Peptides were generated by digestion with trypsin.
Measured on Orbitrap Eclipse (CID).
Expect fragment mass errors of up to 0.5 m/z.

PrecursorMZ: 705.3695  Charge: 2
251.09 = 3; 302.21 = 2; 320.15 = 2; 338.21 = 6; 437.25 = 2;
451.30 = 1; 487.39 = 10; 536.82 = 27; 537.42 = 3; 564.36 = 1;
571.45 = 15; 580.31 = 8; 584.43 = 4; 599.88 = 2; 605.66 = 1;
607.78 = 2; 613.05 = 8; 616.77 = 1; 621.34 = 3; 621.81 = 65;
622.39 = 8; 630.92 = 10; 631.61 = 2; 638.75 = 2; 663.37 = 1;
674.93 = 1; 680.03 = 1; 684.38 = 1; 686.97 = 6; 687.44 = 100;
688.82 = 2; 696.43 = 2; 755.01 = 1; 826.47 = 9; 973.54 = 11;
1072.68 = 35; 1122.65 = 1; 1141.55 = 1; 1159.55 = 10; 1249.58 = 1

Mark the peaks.
251.09 = y2 +TM | 338.21 = y3 +S | 437.25 = y4 +V | 584.43 = y5 +F | 826.47 = b5 | 973.54 = b6 +F | 1072.68 = b7 +V | 1159.55 = b8 +S

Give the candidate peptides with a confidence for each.
[TMTpro]-AISSYFVSTM
How sure: high, 99%

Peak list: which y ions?
y2, y3, y4 and y5.

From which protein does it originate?
Core histone macro-H2A.1 (Macroh2a1, Q9QZQ8), residues 330 to 339.

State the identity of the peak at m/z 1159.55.
m/z 1159.55 is b8: the first 8 residues (AISSYFVS), charge 1+.

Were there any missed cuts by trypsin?
None.